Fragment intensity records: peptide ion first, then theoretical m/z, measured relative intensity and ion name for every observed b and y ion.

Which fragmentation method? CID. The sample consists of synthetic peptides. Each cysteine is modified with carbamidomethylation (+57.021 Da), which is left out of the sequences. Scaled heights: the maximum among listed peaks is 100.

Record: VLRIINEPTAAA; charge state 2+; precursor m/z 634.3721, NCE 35
{369.261, 4%} (b3),
{430.230, 18%} (y5),
{468.287, 2%} (b8++),
{482.345, 2%} (b4),
{518.811, 3%} (b9++),
{554.330, 31%} (b10++),
{559.272, 5%} (y6),
{589.848, 100%} (b11++),
{595.429, 9%} (b5),
{673.315, 6%} (y7),
{709.472, 8%} (b6),
{838.515, 23%} (b7),
{899.483, 4%} (y9),
{935.567, 1%} (b8),
{1036.615, 3%} (b9),
{1107.652, 6%} (b10)

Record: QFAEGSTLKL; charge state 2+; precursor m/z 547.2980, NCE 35
{260.197, 56%} (y2),
{276.134, 9%} (b2),
{309.695, 1%} (y6++),
{347.171, 10%} (b3),
{373.281, 12%} (y3),
{374.216, 4%} (y7++),
{409.735, 22%} (y8++),
{474.329, 32%} (y4),
{476.214, 10%} (b4),
{481.751, 100%} (b9++),
{483.269, 10%} (y9++),
{533.235, 19%} (b5),
{561.361, 12%} (y5),
{618.382, 94%} (y6),
{721.315, 3%} (b7),
{747.425, 29%} (y7),
{818.462, 56%} (y8),
{834.399, 40%} (b8),
{962.494, 6%} (b9),
{965.530, 3%} (y9)

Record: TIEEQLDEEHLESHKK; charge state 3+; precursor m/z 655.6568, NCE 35
{215.139, 4%} (b2),
{568.788, 2%} (y9++),
{626.302, 4%} (y10++),
{682.844, 4%} (y11++),
{746.873, 4%} (y12++),
{811.394, 12%} (y13++),
{875.916, 100%} (y14++)

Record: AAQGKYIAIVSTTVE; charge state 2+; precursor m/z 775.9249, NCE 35
{328.162, 1%} (b4),
{348.177, 3%} (y3),
{402.224, 2%} (b8++),
{449.224, 3%} (y4),
{456.257, 4%} (b5),
{458.766, 8%} (b9++),
{508.300, 31%} (b10++),
{536.256, 35%} (y5),
{551.816, 2%} (b11++),
{602.340, 6%} (b12++),
{612.348, 2%} (y11++),
{619.320, 5%} (b6),
{635.325, 38%} (y6),
{640.858, 3%} (y12++),
{652.864, 6%} (b13++),
{702.398, 12%} (b14++),
{704.888, 3%} (y13++),
{732.404, 28%} (b7),
{740.406, 4%} (y14++),
{748.409, 19%} (y7),
{803.441, 17%} (b8),
{819.446, 11%} (y8),
{916.525, 79%} (b9),
{932.530, 3%} (y9),
{1015.594, 100%} (b10),
{1095.593, 1%} (y10),
{1102.625, 8%} (b11),
{1203.673, 7%} (b12),
{1280.710, 1%} (y12),
{1304.721, 7%} (b13)

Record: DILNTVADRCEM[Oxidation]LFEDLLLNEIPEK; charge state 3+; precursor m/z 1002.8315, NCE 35
{373.208, 25%} (y3),
{486.292, 7%} (y4),
{615.335, 2%} (y5),
{717.821, 2%} (b12++),
{729.378, 9%} (y6),
{730.388, 3%} (y12++),
{774.363, 2%} (b13++),
{842.425, 7%} (b8),
{912.419, 2%} (b15++),
{924.969, 1%} (y15++),
{955.546, 4%} (y8),
{969.932, 5%} (b16++),
{1026.474, 6%} (b17++),
{1068.630, 2%} (y9),
{1083.035, 13%} (y17++),
{1139.558, 13%} (b19++),
{1140.548, 4%} (y18++),
{1183.657, 1%} (y10),
{1196.580, 3%} (b20++),
{1261.101, 37%} (b21++),
{1276.125, 2%} (y21++),
{1312.699, 2%} (y11),
{1317.643, 100%} (b22++),
{1430.691, 6%} (b24++)

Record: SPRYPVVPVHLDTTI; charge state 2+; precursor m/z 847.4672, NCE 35
{334.197, 1%} (y3),
{341.193, 3%} (b3),
{449.224, 1%} (y4),
{504.257, 4%} (b4),
{562.308, 8%} (y5),
{566.817, 19%} (b10++),
{601.309, 1%} (b5),
{623.359, 22%} (b11++),
{680.872, 48%} (b12++),
{699.367, 18%} (y6),
{700.378, 17%} (b6),
{731.396, 19%} (b13++),
{755.425, 8%} (y13++),
{781.920, 27%} (b14++),
{798.436, 2%} (y7),
{799.446, 100%} (b7),
{803.951, 4%} (y14++),
{895.488, 58%} (y8),
{896.499, 15%} (b8),
{994.557, 10%} (y9),
{995.567, 33%} (b9),
{1132.626, 12%} (b10),
{1190.678, 5%} (y11),
{1245.710, 2%} (b11),
{1353.741, 3%} (y12)